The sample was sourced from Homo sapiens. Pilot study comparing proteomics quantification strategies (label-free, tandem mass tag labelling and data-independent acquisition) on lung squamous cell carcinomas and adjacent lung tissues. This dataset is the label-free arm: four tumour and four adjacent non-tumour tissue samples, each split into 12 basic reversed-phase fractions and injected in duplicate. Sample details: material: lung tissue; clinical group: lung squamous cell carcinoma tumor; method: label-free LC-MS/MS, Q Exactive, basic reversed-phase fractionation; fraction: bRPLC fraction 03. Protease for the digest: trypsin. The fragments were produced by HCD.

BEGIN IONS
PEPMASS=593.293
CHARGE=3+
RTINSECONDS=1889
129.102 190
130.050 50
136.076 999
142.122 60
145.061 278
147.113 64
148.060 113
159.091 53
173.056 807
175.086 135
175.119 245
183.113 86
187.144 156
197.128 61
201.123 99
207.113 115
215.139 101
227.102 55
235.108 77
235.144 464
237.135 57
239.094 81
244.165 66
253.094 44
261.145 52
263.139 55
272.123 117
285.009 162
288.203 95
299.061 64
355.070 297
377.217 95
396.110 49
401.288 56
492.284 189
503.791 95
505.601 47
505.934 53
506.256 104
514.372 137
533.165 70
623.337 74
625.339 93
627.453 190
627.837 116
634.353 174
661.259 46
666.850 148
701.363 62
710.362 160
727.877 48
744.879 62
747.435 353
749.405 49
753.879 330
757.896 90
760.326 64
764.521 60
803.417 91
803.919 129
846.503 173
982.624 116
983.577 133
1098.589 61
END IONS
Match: [Carbamyl]-EVSSSFDHVIKETTR (confidence 0.99)
PTMs: carbamylation on the N-terminus; Theoretical neutral mass: 1776.8642 Da; Bond coverage: 13 of 14; Protein match: Mitochondrial carrier homolog 2 (MTCH2, Q9Y6C9); Position in protein: 112-126; Species: Homo sapiens; Neutral mass: 1776.857 Da; Residues the ladder does not order: none
Marked peaks:
a1 145.061
b1 173.056
y1 175.119
int(SF-CO) 207.113
int(SF) 235.108
int(HV) 237.135
int(DH) 253.094
b2 272.123
y3 377.217
y8 2+ 492.284
y4 506.256
y10 2+ 623.337
y5 634.353
y11 2+ 666.850
y12-H2O 2+ 701.363
y12 2+ 710.362
y13-H2O 2+ 744.879
y6 747.435
y13 2+ 753.879
y14 2+ 803.417
y14 2+ 13C 803.919
y7 846.503
y9 1098.589